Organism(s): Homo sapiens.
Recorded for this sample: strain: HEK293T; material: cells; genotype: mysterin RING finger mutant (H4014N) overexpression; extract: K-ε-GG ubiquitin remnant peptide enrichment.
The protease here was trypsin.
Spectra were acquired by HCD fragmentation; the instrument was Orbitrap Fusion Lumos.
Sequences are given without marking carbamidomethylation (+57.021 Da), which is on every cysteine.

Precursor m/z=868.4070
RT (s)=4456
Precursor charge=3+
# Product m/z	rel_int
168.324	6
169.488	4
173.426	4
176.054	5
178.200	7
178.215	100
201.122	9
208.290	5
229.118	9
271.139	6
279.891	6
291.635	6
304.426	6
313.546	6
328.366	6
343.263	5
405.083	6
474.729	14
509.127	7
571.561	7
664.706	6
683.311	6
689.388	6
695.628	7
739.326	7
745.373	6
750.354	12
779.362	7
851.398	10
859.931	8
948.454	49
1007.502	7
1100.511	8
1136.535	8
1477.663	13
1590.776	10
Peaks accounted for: 750.35: y7 | 851.40: y8 | 948.45: y9 | 474.73: y9++ | 1136.54: y11 | 229.12: b2 | 201.12: a2
Peptide matches:
1. DILK(gg)EM(ox)FPYEASTPTGISASCR, 90%
Mods: a diglycine remnant of ubiquitin on K4 and oxidation on M6; Error: -2.0 ppm; Share of listed intensity explained: 29%; Organism: Homo sapiens; Measured neutral mass: 2602.199 Da; Order taken from the database: D1-I2, L3-A11, S12-T13, G16-R22